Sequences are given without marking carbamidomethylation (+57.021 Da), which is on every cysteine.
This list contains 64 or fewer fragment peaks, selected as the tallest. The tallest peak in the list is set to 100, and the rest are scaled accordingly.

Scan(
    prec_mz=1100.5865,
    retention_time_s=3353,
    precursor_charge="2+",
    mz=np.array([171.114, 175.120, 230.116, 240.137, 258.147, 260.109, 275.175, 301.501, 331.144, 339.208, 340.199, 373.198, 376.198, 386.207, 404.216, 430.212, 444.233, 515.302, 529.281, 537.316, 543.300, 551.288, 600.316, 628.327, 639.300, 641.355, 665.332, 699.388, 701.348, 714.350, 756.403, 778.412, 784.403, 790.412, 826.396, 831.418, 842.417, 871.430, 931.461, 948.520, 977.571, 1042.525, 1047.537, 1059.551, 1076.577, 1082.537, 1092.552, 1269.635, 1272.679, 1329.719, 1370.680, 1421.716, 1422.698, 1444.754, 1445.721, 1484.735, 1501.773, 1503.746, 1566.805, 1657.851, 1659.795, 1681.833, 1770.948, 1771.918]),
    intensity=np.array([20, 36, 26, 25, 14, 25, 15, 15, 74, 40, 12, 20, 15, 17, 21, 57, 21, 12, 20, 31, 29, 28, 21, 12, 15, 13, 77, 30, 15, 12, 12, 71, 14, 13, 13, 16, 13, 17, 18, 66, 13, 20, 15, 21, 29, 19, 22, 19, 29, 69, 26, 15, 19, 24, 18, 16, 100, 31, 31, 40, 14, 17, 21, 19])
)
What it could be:
1. AVCVLK[Formyl]GDGPVQGIINFEQK	0.90
PTMs: formylation on K6 | Calculated mass: 2199.1358 Da | Precursor mass error: +10.3 ppm | Cleavages seen: 15 of 19 | Protein's organism: Homo sapiens | Residues the ladder does not order: A1-V2, P10-V11, G13-I14, Q19-K20
Peak annotations: 1501.773 [y14]; 665.332 [y5]; 331.144 [b3]; 778.412 [y6]; 1329.719 [y12]; 948.520 [y8]; 430.212 [b4]; 1657.851 [y15]; 699.388 [b6]; 1076.577 [y9]; 543.300 [b5]; 1272.679 [y11]; 551.288 [y4]; 260.109 [int VC]; 1444.754 [y13]; 1059.551 [y9-NH3]; 1770.948 [y16]; 404.216 [y3]; 529.281 [int CVLK[Formyl]]; 171.114 [b2]; 386.207 [y3-H2O]; 871.430 [b8]; 1484.735 [y14-NH3]; 275.175 [y2]; 258.147 [y2-NH3]; 515.302 [a5]; 756.403 [b7]

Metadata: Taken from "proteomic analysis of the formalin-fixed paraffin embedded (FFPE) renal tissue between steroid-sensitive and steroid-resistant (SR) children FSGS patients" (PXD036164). The sample was sourced from Homo sapiens. Sample details: material: kidney biopsy, formalin-fixed paraffin-embedded; clinical group: focal segmental glomerulosclerosis (children). For digestion, trypsin was used. MS instrument: Q Exactive HF | fragmentation: HCD.